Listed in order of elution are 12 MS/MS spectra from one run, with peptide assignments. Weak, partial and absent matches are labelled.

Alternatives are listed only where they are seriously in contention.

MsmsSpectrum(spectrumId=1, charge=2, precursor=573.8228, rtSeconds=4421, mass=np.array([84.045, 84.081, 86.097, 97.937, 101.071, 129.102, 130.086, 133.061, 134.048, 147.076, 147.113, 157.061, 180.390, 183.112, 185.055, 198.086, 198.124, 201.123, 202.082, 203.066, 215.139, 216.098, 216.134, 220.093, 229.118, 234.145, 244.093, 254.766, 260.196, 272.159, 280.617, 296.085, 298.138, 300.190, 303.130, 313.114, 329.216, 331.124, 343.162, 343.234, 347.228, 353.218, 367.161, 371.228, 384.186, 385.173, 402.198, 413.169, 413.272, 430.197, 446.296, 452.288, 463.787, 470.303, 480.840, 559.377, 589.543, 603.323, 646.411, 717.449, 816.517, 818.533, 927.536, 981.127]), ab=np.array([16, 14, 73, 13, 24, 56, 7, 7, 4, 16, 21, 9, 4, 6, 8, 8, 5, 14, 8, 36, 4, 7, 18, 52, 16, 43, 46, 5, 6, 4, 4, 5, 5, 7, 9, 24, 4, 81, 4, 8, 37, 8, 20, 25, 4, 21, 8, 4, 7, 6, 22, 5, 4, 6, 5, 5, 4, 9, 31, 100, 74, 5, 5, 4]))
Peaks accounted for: 147.113 (y1 +K) | 234.145 (y2 +S) | 347.228 (y3 +I) | 446.296 (y4 +V) | 559.377 (y5 +L) | 646.411 (y6 +S) | 717.449 (y7 +A) | 816.517 (y8 +V) | 203.066 (b2 +SN(deam)) | 331.124 (b3 +Q) | 430.197 (b4 +V) | 129.102 (y1-18) | 130.086 (y1-17) | 216.134 (y2-18) | 329.216 (y3-18) | 463.787 (y9-18(2+)) | 185.055 (b2-18) | 313.114 (b3-18) | 413.169 (b4-17) | 303.130 (a3) | 402.198 (a4) | 183.112 (int SL-18) | 201.123 (int SL) | 216.098 (int N(deam)Q-28) | 244.093 (int N(deam)Q) | 272.159 (int ASL) | 300.190 (int SLV) | 343.162 (int N(deam)QV) | 371.228 (int VASL) | 413.272 (int SLVI) | 84.045 (imm Q-17) | 84.081 (imm K-17) | 86.097 (imm L/I) | 101.071 (imm Q)
Interpretation: SN(deam)QVASLVISK
Confidence: 0.95
Elemental formula: C49H87N13O18; Monoisotopic mass: 1145.6292 Da; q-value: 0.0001

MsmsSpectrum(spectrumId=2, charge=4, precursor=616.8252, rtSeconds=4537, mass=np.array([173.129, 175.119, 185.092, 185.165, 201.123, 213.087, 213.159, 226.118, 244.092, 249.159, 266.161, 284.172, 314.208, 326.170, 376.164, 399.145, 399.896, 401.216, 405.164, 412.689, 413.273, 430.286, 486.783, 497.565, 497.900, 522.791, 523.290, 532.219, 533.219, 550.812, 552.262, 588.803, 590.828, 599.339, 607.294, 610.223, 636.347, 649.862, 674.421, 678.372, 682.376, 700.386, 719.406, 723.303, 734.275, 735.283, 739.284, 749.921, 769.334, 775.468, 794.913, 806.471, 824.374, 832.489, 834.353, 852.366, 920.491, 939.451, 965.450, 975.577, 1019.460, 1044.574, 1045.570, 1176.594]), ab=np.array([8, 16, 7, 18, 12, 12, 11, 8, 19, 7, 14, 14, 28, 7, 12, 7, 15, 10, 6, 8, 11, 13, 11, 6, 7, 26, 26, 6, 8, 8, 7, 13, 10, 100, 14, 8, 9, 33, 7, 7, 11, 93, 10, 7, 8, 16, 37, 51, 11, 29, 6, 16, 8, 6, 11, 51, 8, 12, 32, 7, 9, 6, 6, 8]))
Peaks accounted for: 175.119 (y1 +R) | 430.286 (y3 +VR) | 486.783 (y9(2+)) | 550.812 (y10(2+) +Q) | 599.339 (y11(2+) +P) | 399.896 (y11(3+)) | 649.862 (y12(2+) +T) | 700.386 (y13(2+) +T) | 749.921 (y14(2+) +V) | 399.145 (b3 +TC(cam)H) | 739.284 (b7) | 852.366 (b8 +I) | 965.450 (b9 +L) | 590.828 (y11-17(2+)) | 834.353 (b8-18) | 824.374 (a8) | 173.129 (int VT-28) | 185.092 (int PD-28) | 185.165 (int LV-28) | 201.123 (int VT) | 213.087 (int PD) | 213.159 (int LV) | 226.118 (int PQ) | 244.092 (int DGA) | 314.208 (int LVT)
Interpretation: TC(cam)HPDGAILVTTPQGVAISDVRR as its M+1 isotope
Confidence: 0.99
Elemental formula: C104H175N33O34S; Monoisotopic mass: 2462.2700 Da; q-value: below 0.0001

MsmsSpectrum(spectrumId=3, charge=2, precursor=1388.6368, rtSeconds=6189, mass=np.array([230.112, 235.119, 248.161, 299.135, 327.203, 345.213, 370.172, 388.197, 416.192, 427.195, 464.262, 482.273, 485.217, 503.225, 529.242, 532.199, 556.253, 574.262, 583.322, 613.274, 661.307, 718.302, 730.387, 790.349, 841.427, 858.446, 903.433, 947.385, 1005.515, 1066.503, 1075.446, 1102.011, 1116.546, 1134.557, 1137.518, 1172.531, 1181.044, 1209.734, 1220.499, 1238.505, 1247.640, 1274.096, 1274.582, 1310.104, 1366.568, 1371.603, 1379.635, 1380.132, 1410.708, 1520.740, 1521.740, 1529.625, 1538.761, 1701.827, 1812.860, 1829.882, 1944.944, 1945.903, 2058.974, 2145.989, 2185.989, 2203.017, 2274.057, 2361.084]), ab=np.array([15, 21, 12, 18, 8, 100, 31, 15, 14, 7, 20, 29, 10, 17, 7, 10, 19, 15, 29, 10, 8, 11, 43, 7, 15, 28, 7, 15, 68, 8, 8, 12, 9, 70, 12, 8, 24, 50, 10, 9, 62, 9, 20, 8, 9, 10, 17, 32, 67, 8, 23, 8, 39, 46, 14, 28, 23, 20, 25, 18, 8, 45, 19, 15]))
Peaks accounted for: none
Interpretation: no reliable match

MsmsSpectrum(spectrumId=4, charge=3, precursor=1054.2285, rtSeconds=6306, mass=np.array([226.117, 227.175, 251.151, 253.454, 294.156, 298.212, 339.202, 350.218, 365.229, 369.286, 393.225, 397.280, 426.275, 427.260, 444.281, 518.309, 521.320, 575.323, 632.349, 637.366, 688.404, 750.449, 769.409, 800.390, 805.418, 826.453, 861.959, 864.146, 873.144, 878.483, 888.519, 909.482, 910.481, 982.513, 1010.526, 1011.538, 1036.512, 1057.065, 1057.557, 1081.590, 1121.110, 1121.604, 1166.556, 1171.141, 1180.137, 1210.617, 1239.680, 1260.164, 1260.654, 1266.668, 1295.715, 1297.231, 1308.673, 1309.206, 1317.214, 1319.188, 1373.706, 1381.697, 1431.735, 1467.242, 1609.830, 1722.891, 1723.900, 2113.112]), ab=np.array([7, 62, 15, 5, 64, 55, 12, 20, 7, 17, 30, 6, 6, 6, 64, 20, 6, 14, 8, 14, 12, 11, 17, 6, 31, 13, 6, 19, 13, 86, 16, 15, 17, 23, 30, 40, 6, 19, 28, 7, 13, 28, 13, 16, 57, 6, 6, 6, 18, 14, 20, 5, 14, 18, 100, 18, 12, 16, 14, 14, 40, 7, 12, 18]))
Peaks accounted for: 444.281 (y4) | 575.323 (y5 +M) | 688.404 (y6 +L) | 888.519 (y8 +SI) | 1609.830 (y14) | 805.418 (y14(2+)) | 1722.891 (y15 +L) | 861.959 (y15(2+)) | 1180.137 (y21(2+)) | 1260.164 (y22(2+) +C(cam)) | 1381.697 (y24(2+) +EN) | 227.175 (b2 +LL) | 298.212 (b3 +A) | 397.280 (b4 +V) | 800.390 (b7 +ENC(cam)) | 426.275 (y4-18) | 427.260 (y4-17) | 1171.141 (y21-18(2+)) | 1308.673 (y23-17(2+)) | 369.286 (a4) | 339.202 (int PQI) | 637.366 (int PQIAQV) | 1723.900 (y15 isotope)
Interpretation: LLAVENC(cam)PQIAQVLPHEDKDSILMPTVK as its M+2 isotope
Confidence: 0.90
Elemental formula: C139H232N36O43S2; Monoisotopic mass: 3157.6515 Da; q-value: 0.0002

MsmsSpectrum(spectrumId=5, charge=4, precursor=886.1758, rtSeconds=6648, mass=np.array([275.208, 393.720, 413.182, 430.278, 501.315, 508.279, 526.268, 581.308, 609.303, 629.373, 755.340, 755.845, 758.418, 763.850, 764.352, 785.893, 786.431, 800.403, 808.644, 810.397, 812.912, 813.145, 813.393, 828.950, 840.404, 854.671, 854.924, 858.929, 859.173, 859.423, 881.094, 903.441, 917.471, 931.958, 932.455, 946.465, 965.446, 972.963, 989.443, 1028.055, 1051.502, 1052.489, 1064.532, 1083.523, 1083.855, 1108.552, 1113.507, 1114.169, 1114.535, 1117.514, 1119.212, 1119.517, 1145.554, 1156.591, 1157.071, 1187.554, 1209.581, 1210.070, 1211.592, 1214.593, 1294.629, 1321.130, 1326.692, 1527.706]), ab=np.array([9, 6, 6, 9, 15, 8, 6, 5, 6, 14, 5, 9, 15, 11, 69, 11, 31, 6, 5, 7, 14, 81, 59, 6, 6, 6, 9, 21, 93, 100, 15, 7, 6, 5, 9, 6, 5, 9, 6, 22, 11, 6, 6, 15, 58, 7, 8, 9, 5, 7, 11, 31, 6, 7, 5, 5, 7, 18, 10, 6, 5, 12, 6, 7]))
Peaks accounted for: 275.208 (y2 +KK) | 786.431 (y7) | 393.720 (y7(2+)) | 917.471 (y8 +M) | 903.441 (y16(2+))
Interpretation: AIADYLHQC(cam)GFEDTLNAFKQDANMPGELDKK as its M+2 isotope
Confidence: 0.60

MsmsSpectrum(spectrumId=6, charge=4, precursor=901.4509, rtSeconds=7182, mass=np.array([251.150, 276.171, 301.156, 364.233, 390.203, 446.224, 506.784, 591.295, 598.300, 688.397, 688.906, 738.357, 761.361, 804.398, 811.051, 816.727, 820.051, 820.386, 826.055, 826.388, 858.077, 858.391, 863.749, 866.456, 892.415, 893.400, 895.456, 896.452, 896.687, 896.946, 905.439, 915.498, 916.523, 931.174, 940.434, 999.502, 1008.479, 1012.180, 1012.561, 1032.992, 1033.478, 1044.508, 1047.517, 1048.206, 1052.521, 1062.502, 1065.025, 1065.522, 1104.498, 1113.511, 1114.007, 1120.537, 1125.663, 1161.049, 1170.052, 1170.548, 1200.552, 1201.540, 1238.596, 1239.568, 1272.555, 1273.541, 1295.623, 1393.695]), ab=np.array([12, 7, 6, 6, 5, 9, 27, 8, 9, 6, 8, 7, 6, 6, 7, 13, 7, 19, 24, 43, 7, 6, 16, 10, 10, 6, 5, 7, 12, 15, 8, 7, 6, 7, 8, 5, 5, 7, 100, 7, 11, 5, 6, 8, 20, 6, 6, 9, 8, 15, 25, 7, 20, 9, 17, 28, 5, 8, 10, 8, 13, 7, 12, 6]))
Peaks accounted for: 915.498 (y8) | 1012.561 (y9 +P) | 506.784 (y9(2+)) | 688.397 (y12(2+) +IHL) | 1047.517 (y27(3+)) | 390.203 (b3 +ELF) | 598.300 (b5 +AH) | 761.361 (b6 +Y) | 1113.511 (b19(2+)) | 1170.052 (b20(2+) +I) | 1238.596 (b21(2+) +H) | 826.055 (b21(3+)) | 863.749 (b22(3+) +L) | 1120.537 (b9-18) | 1104.498 (b19-18(2+)) | 1161.049 (b20-18(2+)) | 896.452 (parent-18(4+)) | 896.687 (parent-17(4+)) | 251.150 (int IH) | 276.171 (int FK) | 364.233 (int IHL) | 591.295 (int PGFAAF) | 826.388 (b21(3+) isotope) | 1114.007 (b19(2+) isotope) | 1170.548 (b20(2+) isotope)
Interpretation: ELFAHYTYLSMAAHFGRDDIHLPGFAAFFKK as its M+2 isotope
Confidence: 0.90
Elemental formula: C172H242N42O42S; Monoisotopic mass: 3599.7813 Da; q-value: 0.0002

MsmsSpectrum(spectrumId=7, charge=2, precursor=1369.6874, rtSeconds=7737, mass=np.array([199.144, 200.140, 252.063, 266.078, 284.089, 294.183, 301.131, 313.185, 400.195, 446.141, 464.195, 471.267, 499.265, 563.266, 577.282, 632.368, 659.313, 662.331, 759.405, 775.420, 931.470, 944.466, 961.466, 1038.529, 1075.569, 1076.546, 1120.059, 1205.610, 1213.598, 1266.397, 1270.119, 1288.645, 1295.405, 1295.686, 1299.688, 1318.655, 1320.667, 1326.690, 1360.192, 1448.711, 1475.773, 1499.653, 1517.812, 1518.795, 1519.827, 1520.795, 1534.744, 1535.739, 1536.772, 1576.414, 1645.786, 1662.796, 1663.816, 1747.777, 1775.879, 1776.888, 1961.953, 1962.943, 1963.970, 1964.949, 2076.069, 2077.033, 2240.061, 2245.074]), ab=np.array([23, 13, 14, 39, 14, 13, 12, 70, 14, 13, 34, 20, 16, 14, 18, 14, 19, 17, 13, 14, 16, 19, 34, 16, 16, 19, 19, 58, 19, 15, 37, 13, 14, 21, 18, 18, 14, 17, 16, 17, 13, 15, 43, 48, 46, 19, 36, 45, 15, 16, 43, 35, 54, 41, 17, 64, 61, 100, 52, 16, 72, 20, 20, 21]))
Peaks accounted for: 1076.546 (y9) | 1205.610 (y10 +E) | 1318.655 (y11 +I) | 1534.744 (y13 +SE) | 1662.796 (y14 +Q) | 1775.879 (y15 +I) | 1961.953 (y17 +GE) | 199.144 (b2 +VV) | 313.185 (b3 +N) | 499.265 (b4 +W) | 662.331 (b5 +Y) | 775.420 (b6 +L) | 961.466 (b8 +GE) | 1645.786 (y14-17) | 944.466 (b8-17) | 2245.074 (b19-17) | 471.267 (a4) | 1360.192 (parent-17(2+)) | 400.195 (int VNW) | 464.195 (int NWY) | 1535.739 (y13 isotope) | 1776.888 (y15 isotope) | 1962.943 (y17 isotope)
Interpretation: VVNWYLGEIQSEIETEEELAEKK as its M+2 isotope
Confidence: 0.99
Elemental formula: C122H190N28O43; Monoisotopic mass: 2735.3542 Da; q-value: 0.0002

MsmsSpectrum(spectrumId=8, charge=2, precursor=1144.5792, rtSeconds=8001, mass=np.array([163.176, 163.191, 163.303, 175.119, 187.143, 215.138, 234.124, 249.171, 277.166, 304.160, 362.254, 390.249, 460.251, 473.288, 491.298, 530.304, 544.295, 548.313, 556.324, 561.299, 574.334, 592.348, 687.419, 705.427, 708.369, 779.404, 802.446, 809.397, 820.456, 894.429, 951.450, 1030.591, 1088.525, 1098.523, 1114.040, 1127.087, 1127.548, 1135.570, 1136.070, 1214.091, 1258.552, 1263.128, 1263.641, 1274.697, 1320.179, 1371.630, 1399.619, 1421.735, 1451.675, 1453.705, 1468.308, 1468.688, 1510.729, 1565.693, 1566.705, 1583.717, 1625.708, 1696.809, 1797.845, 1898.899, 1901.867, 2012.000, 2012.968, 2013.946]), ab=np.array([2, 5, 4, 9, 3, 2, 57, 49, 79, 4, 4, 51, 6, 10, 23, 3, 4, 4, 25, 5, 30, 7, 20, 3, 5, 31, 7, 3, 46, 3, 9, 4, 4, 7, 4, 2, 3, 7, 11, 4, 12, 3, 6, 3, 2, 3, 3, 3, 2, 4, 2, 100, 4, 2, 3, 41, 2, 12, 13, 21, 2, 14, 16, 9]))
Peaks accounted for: 175.119 (y1 +R) | 304.160 (y2 +E) | 460.251 (y4 +GV) | 561.299 (y5 +T) | 708.369 (y6 +F) | 779.404 (y7 +A) | 894.429 (y8 +D) | 951.450 (y9 +G) | 1098.523 (y10 +F) | 1258.552 (y11 +C(cam)) | 1371.630 (y12 +I) | 1468.688 (y13 +P) | 1583.717 (y14 +D) | 1696.809 (y15 +I) | 1797.845 (y16 +T) | 1898.899 (y17 +T) | 2012.000 (y18 +L) | 277.166 (b2 +(+26)-LH) | 390.249 (b3 +L) | 491.298 (b4 +T) | 592.348 (b5 +T) | 705.427 (b6 +I) | 820.456 (b7 +D) | 1030.591 (b9 +PI) | 1451.675 (y13-17) | 1565.693 (y14-18) | 1566.705 (y14-17) | 473.288 (b4-18) | 574.334 (b5-18) | 687.419 (b6-18) | 802.446 (b7-18) | 249.171 (a2) | 362.254 (a3) | 1135.570 (parent-18(2+)) | 1136.070 (parent-17(2+)) | 187.143 (int LT-28) | 215.138 (int LT)
Interpretation: (+26)-LHLTTIDPIC(cam)FGDAFTGVER
Confidence: 0.90
Monoisotopic mass: 2287.1307 Da; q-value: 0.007

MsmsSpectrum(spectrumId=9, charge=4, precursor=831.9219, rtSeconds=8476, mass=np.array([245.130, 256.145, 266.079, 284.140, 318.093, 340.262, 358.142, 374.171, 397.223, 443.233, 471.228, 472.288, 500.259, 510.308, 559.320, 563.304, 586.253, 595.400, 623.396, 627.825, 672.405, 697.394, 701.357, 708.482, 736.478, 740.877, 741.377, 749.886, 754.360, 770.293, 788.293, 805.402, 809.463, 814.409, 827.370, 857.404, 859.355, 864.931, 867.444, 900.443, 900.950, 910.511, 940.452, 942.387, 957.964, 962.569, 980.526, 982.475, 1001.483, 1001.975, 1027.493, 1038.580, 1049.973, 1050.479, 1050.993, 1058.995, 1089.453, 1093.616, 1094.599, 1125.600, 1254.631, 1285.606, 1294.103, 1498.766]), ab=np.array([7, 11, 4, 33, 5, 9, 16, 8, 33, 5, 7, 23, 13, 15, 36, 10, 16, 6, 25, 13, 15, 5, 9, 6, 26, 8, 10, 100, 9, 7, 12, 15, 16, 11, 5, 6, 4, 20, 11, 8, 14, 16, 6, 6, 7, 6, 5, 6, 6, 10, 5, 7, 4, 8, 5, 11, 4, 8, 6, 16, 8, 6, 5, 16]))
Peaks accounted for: 472.288 (y4) | 559.320 (y5 +S) | 672.405 (y6 +L) | 809.463 (y7 +H) | 910.511 (y8 +T) | 1038.580 (y9 +Q) | 1125.600 (y10 +S) | 563.304 (y10(2+)) | 1254.631 (y11 +E) | 627.825 (y11(2+)) | 701.357 (y12(2+) +F) | 1498.766 (y13 +P) | 749.886 (y13(2+)) | 500.259 (y13(3+)) | 814.409 (y14(2+) +E) | 864.931 (y15(2+) +T) | 900.443 (y16(2+) +A) | 957.964 (y17(2+) +D) | 1001.483 (y18(2+) +S) | 1058.995 (y19(2+) +D) | 1294.103 (y23(2+)) | 340.262 (b3 +LLL) | 623.396 (b5 +PW) | 736.478 (b6 +L) | 962.569 (b8 +PE) | 1093.616 (b9 +M) | 740.877 (y13-18(2+)) | 741.377 (y13-17(2+)) | 805.402 (y14-18(2+)) | 1050.479 (y19-17(2+)) | 595.400 (a5) | 708.482 (a6) | 245.130 (int MI) | 256.145 (int PW-28) | 284.140 (int PW) | 318.093 (int DSD) | 358.142 (int PEM) | 374.171 (int EPF) | 397.223 (int LPW) | 471.228 (int LPEM) | 510.308 (int LLPW) | 586.253 (int PEMID) | 754.360 (int PWLPEM) | 900.950 (y16(2+) isotope)
Interpretation: LLLPWLPEMIDSDATEPFESQTHLSPTVR as its M+2 isotope
Confidence: 0.99
Elemental formula: C150H232N36O47S; Monoisotopic mass: 3321.6591 Da; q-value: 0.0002

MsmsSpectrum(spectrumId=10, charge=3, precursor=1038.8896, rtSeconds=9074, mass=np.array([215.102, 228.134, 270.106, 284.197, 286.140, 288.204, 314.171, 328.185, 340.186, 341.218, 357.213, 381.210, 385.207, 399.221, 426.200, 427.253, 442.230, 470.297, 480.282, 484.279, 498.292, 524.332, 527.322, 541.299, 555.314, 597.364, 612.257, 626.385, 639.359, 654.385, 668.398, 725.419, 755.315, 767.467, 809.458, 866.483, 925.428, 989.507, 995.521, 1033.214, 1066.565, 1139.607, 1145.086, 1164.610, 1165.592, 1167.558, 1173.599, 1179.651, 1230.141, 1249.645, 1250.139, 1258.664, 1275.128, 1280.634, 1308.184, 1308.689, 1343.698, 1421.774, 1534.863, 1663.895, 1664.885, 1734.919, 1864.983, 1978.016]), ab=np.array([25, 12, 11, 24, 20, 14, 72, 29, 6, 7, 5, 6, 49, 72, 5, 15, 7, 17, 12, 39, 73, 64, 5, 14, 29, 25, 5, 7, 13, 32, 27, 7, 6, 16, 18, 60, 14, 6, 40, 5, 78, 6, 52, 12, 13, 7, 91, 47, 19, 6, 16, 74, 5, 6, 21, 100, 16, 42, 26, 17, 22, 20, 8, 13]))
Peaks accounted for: 288.204 (y2 +IR) | 524.332 (y4 +HV) | 639.359 (y5 +D) | 809.458 (y7 +GL) | 866.483 (y8 +G) | 995.521 (y9 +E) | 1066.565 (y10 +A) | 1179.651 (y11 +I) | 1308.689 (y12 +E) | 1421.774 (y13 +L) | 1534.863 (y14 +L) | 1663.895 (y15 +E) | 1734.919 (y16 +A) | 1978.016 (y18 +NE) | 989.507 (y18(2+)) | 1145.086 (y21(2+) +PDV) | 1173.599 (y22(2+) +G) | 1230.141 (y23(2+) +I) | 1258.664 (y24(2+) +G) | 1308.184 (y25(2+) +V) | 1343.698 (y26(2+) +A) | 215.102 (b2 +VD) | 314.171 (b3 +V) | 427.253 (b4 +I) | 498.292 (b5 +A) | 597.364 (b6 +V) | 654.385 (b7 +G) | 767.467 (b8 +I) | 1164.610 (y22-18(2+)) | 1249.645 (y24-18(2+)) | 1250.139 (y24-17(2+)) | 480.282 (b5-18) | 470.297 (a5) | 626.385 (a7) | 228.134 (int AVG) | 270.106 (int GPD) | 284.197 (int VIA) | 286.140 (int GLD) | 328.185 (int DVI) | 341.218 (int IAVG) | 399.221 (int DVIA) | 426.200 (int PDVN) | 1664.885 (y15 isotope)
Interpretation: VDVIAVGIGPDVNEAELLEIAEGGLDHVIR as its M+2 isotope
Confidence: 0.99
Elemental formula: C137H226N36O46; Monoisotopic mass: 3111.6452 Da; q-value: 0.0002

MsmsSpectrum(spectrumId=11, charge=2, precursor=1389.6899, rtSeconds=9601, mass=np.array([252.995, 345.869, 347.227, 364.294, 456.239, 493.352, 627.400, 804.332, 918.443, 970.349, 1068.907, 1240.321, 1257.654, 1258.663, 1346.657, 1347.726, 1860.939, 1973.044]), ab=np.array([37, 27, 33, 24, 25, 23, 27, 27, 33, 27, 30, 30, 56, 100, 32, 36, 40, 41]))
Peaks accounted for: 347.227 (y3 +ISK) | 1257.654 (y10) | 1973.044 (y17) | 804.332 (b7) | 1258.663 (y10 isotope)
Interpretation: SEMLDEVLSLSDISPQQWEEIISK as its M+2 isotope
Confidence: 0.60

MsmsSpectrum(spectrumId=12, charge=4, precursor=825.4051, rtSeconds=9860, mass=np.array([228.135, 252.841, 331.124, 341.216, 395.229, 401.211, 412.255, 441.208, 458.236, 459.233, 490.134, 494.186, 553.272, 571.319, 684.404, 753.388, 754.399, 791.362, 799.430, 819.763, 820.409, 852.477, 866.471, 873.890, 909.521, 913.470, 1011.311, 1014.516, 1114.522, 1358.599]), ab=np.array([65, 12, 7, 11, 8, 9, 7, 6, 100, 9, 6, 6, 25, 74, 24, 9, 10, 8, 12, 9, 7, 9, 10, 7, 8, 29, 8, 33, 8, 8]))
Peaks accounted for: 401.211 (y3 +PER) | 458.236 (y4 +G) | 571.319 (y5 +L) | 684.404 (y6 +I) | 799.430 (y7 +D) | 913.470 (y8 +N) | 1014.516 (y9 +T) | 228.135 (b2 +LN) | 341.216 (b3 +I) | 412.255 (b4 +A) | 441.208 (y4-17) | 395.229 (b4-17) | 331.124 (int TND) | 494.186 (int YTND)
Interpretation: LNIAMSFFVDHLYFYATSYTNDILGPER as its M+1 isotope
Confidence: 0.90
Elemental formula: C154H221N35O44S; Monoisotopic mass: 3296.5852 Da; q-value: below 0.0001

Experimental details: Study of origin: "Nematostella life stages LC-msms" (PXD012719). Taxonomy: Nematostella vectensis. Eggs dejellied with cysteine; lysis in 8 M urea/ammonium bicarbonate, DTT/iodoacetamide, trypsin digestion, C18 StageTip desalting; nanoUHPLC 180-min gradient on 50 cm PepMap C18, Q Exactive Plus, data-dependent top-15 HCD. Protein cleavage by trypsin. The method of fragmentation was HCD.